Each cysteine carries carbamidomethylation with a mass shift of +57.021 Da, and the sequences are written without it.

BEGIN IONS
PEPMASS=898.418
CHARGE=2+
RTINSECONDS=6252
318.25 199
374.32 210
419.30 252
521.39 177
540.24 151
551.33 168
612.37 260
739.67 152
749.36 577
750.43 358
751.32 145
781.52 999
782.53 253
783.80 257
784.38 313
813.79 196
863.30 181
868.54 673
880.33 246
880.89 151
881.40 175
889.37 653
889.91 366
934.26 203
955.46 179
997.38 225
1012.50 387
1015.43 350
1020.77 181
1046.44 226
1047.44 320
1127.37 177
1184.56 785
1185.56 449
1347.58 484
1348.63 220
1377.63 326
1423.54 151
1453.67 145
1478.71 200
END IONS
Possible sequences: {"VAFMYGDGSSPYFGLGK": "99%"}
PTMs: none | Molecular formula: C84H118N18O24S | Calculated mass: 1794.8287 Da | Explained intensity: 58%
Marked peaks:
* 374.32 = y4
* 521.39 = y5
* 781.52 = y7
* 868.54 = y8
* 955.46 = y9
* 1012.50 = y10
* 1184.56 = y12
* 1347.58 = y13
* 1478.71 = y14
* 318.25 = b3
* 612.37 = b5
* 784.38 = b7
* 1015.43 = b10
* 997.38 = b10-H2O
* 889.37 = prec-H2O^2
* 782.53 = y7 M+1
* 1185.56 = y12 M+1
* 1348.63 = y13 M+1

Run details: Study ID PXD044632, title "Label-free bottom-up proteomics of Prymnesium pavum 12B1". Sample source (organism): Prymnesium parvum. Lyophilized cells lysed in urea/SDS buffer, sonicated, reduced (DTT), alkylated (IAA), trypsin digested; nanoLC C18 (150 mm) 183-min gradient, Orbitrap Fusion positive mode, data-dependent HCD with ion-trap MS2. Experimental condition: strain: 12B1; material: lyophilized cell pellet; extract: tryptic peptides (urea/SDS lysate). Proteins were digested with trypsin. Instrument: Orbitrap Fusion, CID. Fragments were measured at unit resolution, so match them within 0.5 m/z.